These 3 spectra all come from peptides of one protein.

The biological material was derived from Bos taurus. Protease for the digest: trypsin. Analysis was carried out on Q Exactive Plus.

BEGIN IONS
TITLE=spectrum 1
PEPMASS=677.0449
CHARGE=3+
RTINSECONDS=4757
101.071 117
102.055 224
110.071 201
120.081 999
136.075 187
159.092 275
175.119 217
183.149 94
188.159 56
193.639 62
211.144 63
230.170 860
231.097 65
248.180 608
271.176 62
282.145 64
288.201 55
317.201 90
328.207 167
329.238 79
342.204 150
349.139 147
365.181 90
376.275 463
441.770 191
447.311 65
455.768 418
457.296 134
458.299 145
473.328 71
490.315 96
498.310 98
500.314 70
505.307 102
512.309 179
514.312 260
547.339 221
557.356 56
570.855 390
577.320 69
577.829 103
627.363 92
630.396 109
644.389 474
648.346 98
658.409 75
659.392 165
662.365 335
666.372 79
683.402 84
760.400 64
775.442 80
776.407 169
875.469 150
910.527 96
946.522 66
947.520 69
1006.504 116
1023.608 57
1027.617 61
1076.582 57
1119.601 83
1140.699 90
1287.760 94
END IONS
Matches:
1. [TMT6plex]-RAPEVQLMVQSSWLR [very high, 99%]
Peak assignments: {"intact tag": 230.170, "b6++": 455.768, "imm W": 159.092, "imm E": 102.055, "y1+": 175.119, "b7++": 512.309, "y6+": 776.407, "y7+": 875.469, "b4++": 342.204, "imm Q": 101.071, "y8+": 1006.504, "b8++": 577.829, "y5+": 648.346, "b6+": 910.527, "b9++": 627.363, "b4+": 683.402, "y9+": 1119.601, "b4-NH3+": 666.372, "b1++": 193.639, "y2-NH3+": 271.176, "b7+": 1023.608, "y2+": 288.201}

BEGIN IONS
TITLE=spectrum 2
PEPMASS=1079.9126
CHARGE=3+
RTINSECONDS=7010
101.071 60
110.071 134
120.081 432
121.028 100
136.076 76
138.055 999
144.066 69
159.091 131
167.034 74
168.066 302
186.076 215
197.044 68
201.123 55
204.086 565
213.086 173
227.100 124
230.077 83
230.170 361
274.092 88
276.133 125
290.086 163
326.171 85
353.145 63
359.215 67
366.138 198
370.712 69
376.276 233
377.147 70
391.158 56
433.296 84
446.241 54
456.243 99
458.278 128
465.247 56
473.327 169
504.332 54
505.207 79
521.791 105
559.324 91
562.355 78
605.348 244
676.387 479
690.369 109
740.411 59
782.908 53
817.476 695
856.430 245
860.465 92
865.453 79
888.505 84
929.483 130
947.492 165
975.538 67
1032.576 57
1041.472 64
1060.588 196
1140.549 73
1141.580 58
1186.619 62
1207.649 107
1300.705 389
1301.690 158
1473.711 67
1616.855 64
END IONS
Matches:
1. [TMT6plex]-EVFAPSSIFQDNFLIPDISAPGTWK[TMT6plex] [very high, 99%]
Peak assignments: {"y5+": 817.476, "b4+": 676.387, "imm F": 120.081, "y10+": 1300.705, "intact tag": 230.170, "b3+": 605.348, "y1+": 376.276, "b8+": 1060.588, "b7+": 947.492, "imm W": 159.091, "b7-H2O+": 929.483, "b2+": 458.278, "b9+": 1207.649, "b6+": 860.465, "internal IPD": 326.171, "y6+": 888.505, "y2+": 562.355, "internal DNF": 377.147, "b1+": 359.215, "y7+": 975.538, "y9-NH3+": 1186.619, "imm Q": 101.071, "internal FQD": 391.158}

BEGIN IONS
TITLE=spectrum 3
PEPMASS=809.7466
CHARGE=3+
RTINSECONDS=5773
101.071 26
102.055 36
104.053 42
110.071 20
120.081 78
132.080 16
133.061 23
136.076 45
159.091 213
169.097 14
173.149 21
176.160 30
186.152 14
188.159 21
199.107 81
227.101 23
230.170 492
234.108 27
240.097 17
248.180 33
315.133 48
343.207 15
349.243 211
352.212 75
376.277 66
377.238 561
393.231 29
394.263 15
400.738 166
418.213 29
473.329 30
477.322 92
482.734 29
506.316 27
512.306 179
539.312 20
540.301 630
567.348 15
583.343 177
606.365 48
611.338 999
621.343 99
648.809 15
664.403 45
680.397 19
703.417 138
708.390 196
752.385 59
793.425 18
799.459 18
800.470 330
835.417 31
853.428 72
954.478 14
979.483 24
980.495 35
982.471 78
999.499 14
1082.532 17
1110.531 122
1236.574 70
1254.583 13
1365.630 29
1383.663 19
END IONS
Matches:
1. [TMT6plex]-YLDMTEQWSMLPPETK[TMT6plex] [very high, 99%]
Peak assignments: {"intact tag": 230.170, "y5+": 800.470, "imm W": 159.091, "y5++": 400.738, "y4+": 703.417, "b7+": 1110.531, "b3+": 621.343, "y2+": 477.322, "b6+": 982.471, "y4++": 352.212, "b5+": 853.428, "y1+": 376.277, "b4+": 752.385, "y3+": 606.365, "imm Y": 136.076, "imm M": 104.053, "imm E": 102.055, "b5-H2O+": 835.417, "b9-H2O+": 1365.630, "b1+": 393.231, "b2+": 506.316, "imm Q": 101.071, "a7+": 1082.532, "y4-H2O++": 343.207, "a6+": 954.478}

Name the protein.
Complement component 4A (C4A, A0AAA9S3H4).